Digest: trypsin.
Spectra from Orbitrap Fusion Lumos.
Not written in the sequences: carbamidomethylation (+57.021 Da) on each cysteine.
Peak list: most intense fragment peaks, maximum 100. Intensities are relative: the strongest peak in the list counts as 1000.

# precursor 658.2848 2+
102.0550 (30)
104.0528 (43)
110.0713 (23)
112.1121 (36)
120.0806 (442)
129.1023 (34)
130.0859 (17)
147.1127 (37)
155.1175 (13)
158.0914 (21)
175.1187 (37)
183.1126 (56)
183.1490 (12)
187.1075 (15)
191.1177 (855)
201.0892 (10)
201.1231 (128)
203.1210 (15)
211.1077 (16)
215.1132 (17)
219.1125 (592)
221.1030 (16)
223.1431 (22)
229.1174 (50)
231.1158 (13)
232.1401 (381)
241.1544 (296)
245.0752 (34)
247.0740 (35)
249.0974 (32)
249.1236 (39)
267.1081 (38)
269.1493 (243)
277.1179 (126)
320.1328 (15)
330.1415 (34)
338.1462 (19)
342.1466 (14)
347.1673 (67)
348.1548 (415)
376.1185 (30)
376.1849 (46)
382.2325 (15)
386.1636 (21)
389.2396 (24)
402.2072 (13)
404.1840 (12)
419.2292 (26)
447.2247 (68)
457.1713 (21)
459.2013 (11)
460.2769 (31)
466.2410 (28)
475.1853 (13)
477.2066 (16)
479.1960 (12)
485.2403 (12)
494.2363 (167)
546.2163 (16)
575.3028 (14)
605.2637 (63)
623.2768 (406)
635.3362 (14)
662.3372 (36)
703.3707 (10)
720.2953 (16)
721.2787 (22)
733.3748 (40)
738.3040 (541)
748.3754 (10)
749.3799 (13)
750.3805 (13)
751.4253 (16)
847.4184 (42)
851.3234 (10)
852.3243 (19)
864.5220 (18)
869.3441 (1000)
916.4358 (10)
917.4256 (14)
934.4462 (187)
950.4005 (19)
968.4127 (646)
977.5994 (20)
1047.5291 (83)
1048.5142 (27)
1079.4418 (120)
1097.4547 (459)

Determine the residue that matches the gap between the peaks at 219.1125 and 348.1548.
Here the gap is 129.0423, a match for glutamate (E) with its residue mass of 129.0426.

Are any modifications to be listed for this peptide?
Negative.

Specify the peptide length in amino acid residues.
The peptide is 11 residues long.

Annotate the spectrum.
- y1 +R, 175.12
- y2 +G, 232.14
- y3 +D, 347.17
- y4 +F, 494.24
- y5 +E, 623.28
- y6 +D, 738.30
- y7 +M, 869.34
- y8 +V, 968.41
- y9 +E, 1097.45
- b2 +AF, 219.11
- b3 +E, 348.15
- b4 +V, 447.22
- y1-NH3, 158.09
- y2-NH3, 215.11
- y4-NH3, 477.21
- y5-H2O, 605.26
- y6-H2O, 720.30
- y6-NH3, 721.28
- y7-NH3, 852.32
- y8-H2O, 950.40
- y9-H2O, 1079.44
- b3-H2O, 330.14
- a2, 191.12
- a4, 419.23
- int EV-CO, 201.12
- int VM-CO, 203.12
- int EV-H2O, 211.11
- int EV, 229.12
- int VM, 231.12
- int DE, 245.08
- int MD, 247.07
- int FE-CO, 249.12
- int FE, 277.12
- int MDE, 376.12
- int FEV, 376.18
- int EVMD, 475.19
- Imm-E, 102.06
- Imm-M, 104.05
- Imm-F, 120.08

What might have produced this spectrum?
* AFEVMDEFDGR | 99%

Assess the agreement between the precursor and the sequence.
With a calculated m/z of 658.2848, the error comes to 0.0 ppm.

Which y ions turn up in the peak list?
y1, y2, y3, y4, y5, y6, y7, y8 and y9.